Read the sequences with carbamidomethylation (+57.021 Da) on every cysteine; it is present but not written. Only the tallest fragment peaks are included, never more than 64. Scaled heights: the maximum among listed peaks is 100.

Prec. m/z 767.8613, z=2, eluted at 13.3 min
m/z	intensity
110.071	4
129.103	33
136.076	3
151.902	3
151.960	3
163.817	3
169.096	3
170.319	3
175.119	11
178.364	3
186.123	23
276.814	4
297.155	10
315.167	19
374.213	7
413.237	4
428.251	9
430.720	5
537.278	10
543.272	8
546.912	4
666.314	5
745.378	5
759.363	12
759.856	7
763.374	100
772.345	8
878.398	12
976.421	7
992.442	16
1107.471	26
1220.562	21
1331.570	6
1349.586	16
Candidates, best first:
#1 GKELDNDPEYQAR: 0.99
Modified residues: none
Chemical formula: C64H99N19O25
Explained intensity: 76%
Backbone bonds with an ion: 10 of 12
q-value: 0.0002
Source protein: C4-dicarboxylate transporter (VC_A0205, Q9KMW3)
Location: 193-205
Taxon: Vibrio cholerae
Labelled peaks:
- imm. Y, 136.076
- b2-NH3, 169.096
- y1, 175.119
- b2, 186.123
- b3-H2O, 297.155
- b3, 315.167
- y3, 374.213
- b4, 428.251
- y4, 537.278
- b5, 543.272
- y5, 666.314
- y6, 763.374
- b7, 772.345
- y7, 878.398
- y8, 992.442
- y9, 1107.471
- y10, 1220.562
- y11-H2O, 1331.570
- y11, 1349.586

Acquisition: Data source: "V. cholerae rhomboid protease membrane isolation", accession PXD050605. In terms of species, the sample is from Vibrio cholerae O1 biovar El Tor str. N16961. Conditions of this sample: strain: N16961; material: membrane fraction; fraction: gel band 10. Proteins were digested with trypsin. MS/MS acquired on Orbitrap Fusion Lumos.